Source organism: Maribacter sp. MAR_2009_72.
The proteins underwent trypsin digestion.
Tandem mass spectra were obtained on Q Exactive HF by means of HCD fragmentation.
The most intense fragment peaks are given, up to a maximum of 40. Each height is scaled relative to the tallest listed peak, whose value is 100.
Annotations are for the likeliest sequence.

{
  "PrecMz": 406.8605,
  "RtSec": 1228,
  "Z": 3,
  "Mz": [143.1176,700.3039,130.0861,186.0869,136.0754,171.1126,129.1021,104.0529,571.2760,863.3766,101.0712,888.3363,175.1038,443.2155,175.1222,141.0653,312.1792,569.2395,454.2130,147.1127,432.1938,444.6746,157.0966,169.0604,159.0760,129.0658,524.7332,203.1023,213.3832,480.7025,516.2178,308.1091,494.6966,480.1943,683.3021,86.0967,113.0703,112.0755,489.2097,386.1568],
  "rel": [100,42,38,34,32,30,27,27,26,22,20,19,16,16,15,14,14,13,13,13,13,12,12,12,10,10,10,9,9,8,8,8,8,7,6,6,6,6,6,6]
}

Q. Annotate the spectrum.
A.
y1 +R 175.12
y2 +H 312.18
y3 +M 443.22
y4 +Q 571.28
y6 +YE 863.38
y6^2 432.19
y7^2 +N 489.21
y8^2 +A 524.73
b2 +AV 171.11
y5-NH3 683.30
y7-NH3^2 480.70
y8-NH3^2 516.22
a2 143.12
int(AN) 186.09
Imm-Q 101.07
Imm-M 104.05
Imm-Y 136.08

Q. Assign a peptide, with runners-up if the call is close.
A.
- AVANYEQMHR 0.99